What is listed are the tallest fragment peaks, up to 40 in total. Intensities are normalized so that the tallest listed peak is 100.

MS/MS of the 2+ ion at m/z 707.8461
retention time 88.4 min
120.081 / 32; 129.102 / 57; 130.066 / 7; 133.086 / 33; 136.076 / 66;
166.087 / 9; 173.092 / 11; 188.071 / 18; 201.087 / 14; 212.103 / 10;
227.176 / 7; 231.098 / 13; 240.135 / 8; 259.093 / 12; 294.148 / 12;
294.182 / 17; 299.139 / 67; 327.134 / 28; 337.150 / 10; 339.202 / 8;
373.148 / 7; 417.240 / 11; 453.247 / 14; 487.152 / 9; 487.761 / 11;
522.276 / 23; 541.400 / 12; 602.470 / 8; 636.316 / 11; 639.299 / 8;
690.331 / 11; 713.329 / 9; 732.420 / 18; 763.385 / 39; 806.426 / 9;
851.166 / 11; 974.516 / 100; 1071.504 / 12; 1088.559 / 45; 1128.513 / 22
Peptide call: YYNPAAVNPMKF
Certainty: high, 99%
Other contenders: none in contention
Protein: Arginine/serine-rich coiled-coil protein 2 (RSRC2, Q7L4I2) | Order not fixed by the main ion series: P4-A5, A6-V7, P9-M10
Marked peaks: imm. F (120.081); imm. Y (136.076); y1+ (166.087); int(NP) (212.103); int(PAA) (240.135); y2+ (294.182); a2+ (299.139); b2+ (327.134); int(PAAV) (339.202); int(PAAVN) (453.247); y9++ (487.761); y4+ (522.276); y5+ (636.316); y7+ (806.426); y9+ (974.516); y10+ (1088.559)

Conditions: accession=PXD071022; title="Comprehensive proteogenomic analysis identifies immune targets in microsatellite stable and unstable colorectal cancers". The sample analysed here came from Homo sapiens. The sample: material: primary tumor tissue (sigmoid colon); clinical group: colon adenocarcinoma; extract: HLA class I peptides (W6/32 immunoprecipitation). The peptides were not produced by a protease digestion step. Instrument used: Orbitrap Ascend.